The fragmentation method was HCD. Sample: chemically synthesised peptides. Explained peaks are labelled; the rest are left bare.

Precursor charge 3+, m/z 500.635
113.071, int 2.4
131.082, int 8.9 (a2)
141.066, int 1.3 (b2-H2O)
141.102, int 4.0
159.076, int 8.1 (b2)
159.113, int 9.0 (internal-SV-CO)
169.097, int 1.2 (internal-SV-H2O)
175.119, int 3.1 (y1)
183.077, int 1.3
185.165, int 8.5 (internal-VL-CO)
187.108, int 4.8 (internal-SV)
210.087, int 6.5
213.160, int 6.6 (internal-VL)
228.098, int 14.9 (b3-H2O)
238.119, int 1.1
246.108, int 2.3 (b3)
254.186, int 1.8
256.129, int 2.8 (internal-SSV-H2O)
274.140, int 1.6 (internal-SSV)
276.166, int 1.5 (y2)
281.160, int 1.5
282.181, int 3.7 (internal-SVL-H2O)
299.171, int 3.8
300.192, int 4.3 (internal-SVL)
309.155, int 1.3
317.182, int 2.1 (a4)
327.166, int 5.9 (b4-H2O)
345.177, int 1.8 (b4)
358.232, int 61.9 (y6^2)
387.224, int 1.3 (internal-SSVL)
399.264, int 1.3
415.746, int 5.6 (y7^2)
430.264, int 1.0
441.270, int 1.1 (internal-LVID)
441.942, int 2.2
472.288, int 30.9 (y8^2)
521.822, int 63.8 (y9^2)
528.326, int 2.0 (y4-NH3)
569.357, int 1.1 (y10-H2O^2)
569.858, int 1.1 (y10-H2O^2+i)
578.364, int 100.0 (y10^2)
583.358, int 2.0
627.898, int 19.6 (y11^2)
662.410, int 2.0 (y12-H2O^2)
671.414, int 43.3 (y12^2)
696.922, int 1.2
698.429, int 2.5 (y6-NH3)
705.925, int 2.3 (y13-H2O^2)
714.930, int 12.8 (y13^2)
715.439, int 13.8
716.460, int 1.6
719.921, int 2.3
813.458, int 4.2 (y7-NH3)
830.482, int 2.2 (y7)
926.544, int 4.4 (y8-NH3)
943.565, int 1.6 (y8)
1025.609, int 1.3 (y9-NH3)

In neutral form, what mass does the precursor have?
With 1.00728 as the proton mass, (m/z − 1.00728) × 3 = 1498.883 Da.

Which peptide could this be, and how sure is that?
1. ASSVLVIDGLLRTR | 0.99

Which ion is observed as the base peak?
m/z: 578.364 | Ion: y10^2 | Description: the last 10 residues (LVIDGLLRTR), charge 2+

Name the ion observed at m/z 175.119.
Peak m/z 175.119 -> y1: the last residue (R), charge 1+.

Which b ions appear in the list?
b2, b3 and b4.